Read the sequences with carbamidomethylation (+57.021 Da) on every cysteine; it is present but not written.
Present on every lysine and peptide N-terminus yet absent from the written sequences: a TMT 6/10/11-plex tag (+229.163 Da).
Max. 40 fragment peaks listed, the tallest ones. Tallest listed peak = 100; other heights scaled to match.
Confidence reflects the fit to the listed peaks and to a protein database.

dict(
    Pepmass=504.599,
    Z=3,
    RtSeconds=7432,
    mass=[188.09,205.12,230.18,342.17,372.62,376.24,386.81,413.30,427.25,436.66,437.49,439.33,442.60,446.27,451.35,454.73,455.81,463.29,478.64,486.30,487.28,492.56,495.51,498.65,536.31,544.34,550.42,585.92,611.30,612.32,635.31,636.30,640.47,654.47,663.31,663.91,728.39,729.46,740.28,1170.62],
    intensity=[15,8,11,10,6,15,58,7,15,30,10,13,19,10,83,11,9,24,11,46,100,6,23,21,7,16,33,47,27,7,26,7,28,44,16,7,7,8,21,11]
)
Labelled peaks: 205.12 (y1 +W), 342.17 (y2 +H), 413.30 (y3 +A), 611.30 (y5 +VV), 740.28 (y6 +E), 439.33 (y7++ +H), 635.31 (b3 +LYE), 386.81 (b4++ +H), 451.35 (b5++ +E), 550.42 (b7++ +VV), 1170.62 (b8 +A), 585.92 (b8++), 654.47 (b9++ +H), 436.66 (b9+++), 498.65 (prec-H2O+++), 612.32 (y5 isotope), 636.30 (b3 isotope)
Likeliest peptide: LYEHEVVAHW
Estimated confidence: firm, 99%
Close rivals: n/a
Modified residues: only the fixed ones
Elemental formula: C69[13C]4H103N16[15N]O18
Calculated monoisotopic mass: 1510.7772 Da
Protein's organism: Rattus norvegicus
Observed mass: 1510.775 Da
Stretches of unproven order: L1-E3

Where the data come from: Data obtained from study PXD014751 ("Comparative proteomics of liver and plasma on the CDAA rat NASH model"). organism=Rattus norvegicus. Recorded for this sample: strain: Han Wistar (RjHan:WI); time: 12 weeks on diet; diet: CDAA and CSAA animals mixed in one TMT plex. Protease: trypsin. MS instrument: Orbitrap Fusion Lumos | fragmentation: CID. Fragment tolerance: 0.5 m/z.